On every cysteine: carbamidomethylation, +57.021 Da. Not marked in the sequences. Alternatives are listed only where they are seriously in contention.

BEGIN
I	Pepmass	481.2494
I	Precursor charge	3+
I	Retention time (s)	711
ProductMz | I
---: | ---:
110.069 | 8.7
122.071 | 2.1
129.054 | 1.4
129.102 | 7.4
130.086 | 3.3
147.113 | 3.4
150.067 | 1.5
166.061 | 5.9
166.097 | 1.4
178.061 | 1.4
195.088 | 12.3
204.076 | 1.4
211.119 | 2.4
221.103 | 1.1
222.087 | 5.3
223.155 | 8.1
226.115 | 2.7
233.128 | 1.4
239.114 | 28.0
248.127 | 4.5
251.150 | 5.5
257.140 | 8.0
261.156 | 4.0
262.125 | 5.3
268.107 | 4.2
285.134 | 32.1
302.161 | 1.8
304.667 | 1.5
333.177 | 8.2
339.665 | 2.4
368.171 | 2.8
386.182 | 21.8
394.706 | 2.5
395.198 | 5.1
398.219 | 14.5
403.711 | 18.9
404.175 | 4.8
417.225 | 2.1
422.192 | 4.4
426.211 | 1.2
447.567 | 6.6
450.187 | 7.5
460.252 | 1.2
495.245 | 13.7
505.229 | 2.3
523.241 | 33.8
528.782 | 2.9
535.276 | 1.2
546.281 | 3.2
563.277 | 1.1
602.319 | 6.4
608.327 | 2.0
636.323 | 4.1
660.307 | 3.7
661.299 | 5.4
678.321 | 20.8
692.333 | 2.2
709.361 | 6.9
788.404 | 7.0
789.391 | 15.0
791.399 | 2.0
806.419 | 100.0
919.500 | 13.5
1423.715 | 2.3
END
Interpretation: THFHIPYRENK (almost certain, 99%)
Chemical formula: C66H96N20O17
Mass error: +0.1 ppm
Cleavages seen: 8 of 10
Source protein: non-specific serine/threonine protein kinase (SMACR_01363, A0A8S8ZYD9)
Species: Sordaria macrospora
Precursor neutral mass: 1440.726 Da
Assignments: 806.419 is y6+; 523.241 is b4+; 285.134 is HF internal; 239.114 is b2+; 386.182 is b3+; 403.711 is y6++; 789.391 is y6-NH3+; 398.219 is FHI internal; 495.245 is a4+; 919.500 is y7+; 110.069 is H immonium; 223.155 is HI-CO internal; 257.140 is HF-CO internal; 129.102 is y1-H2O+; 788.404 is y6-H2O+; 709.361 is y5+; 447.567 is y10+++; 602.319 is y9++; 251.150 is HI internal; 262.125 is b4++; 395.198 is y6-NH3++; 422.192 is HFH internal; 636.323 is b5+; 261.156 is y2+; 660.307 is PYREN internal; 147.113 is y1+; 130.086 is y1-NH3+; 528.782 is y8++; 368.171 is b3-H2O+; 394.706 is y6-H2O++; 211.119 is a2+; 505.229 is b4-H2O+; 692.333 is y5-NH3+; 417.225 is PYR internal; 608.327 is a5+; 460.252 is y7++; 535.276 is HFHI internal; 221.103 is b2-H2O+

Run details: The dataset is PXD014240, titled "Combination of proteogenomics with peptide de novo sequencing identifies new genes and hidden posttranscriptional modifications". The specimen is from Sordaria macrospora. The sample: strain: R19027 (wild type); genotype: wild type; genome: PRJNA391581; material: mycelium; time: 7 days; medium: BMM liquid medium; method: trypsin digestion, pH 8. Digestion enzyme: trypsin.